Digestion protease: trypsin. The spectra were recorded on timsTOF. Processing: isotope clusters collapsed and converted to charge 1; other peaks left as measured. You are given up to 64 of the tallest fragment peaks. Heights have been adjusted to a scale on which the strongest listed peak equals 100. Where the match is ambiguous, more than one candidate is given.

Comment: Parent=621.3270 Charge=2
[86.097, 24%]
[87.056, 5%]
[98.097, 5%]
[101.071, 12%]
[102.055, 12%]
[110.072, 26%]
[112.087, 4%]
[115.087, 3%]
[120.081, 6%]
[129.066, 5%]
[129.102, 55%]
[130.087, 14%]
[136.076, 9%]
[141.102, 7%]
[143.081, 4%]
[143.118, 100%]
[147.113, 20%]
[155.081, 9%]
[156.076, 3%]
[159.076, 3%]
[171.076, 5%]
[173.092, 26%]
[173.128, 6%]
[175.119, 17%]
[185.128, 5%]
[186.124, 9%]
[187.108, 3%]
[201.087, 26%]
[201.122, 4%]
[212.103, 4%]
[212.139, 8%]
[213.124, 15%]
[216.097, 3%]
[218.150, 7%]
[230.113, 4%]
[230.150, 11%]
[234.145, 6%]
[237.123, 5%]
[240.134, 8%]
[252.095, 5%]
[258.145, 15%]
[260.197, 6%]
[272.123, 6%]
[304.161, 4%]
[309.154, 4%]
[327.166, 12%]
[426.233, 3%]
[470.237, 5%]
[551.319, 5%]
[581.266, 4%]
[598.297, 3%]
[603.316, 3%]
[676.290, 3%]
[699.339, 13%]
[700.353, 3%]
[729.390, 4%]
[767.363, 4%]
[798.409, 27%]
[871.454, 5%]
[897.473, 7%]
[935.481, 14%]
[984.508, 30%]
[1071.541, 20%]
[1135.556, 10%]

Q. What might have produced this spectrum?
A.
* [Carbamidomethyl]-LSSVVTQHDAK (good)

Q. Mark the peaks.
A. 147.113 y1, 218.150 y2, 470.237 y4, 598.297 y5, 699.339 y6, 798.409 y7, 897.473 y8, 984.508 y9, 1071.541 y10, 258.145 b2, 129.102 y1-H2O, 130.087 y1-NH3, 201.122 y2-NH3, 581.266 y5-NH3, 240.134 b2-H2O, 327.166 b3-H2O, 426.233 b4-H2O, 143.118 a1, 230.150 a2, 187.108 internal SV, 212.103 internal TQ-H2O, 230.113 internal TQ, 86.097 Imm-L/I, 101.071 Imm-Q, 110.072 Imm-H

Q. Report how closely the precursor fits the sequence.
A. The calculated value is m/z 621.3279, and the resulting error is -1.4 ppm.

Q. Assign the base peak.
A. m/z 143.118 is identified as a1, representing the first residue (L), charge 1+, minus CO.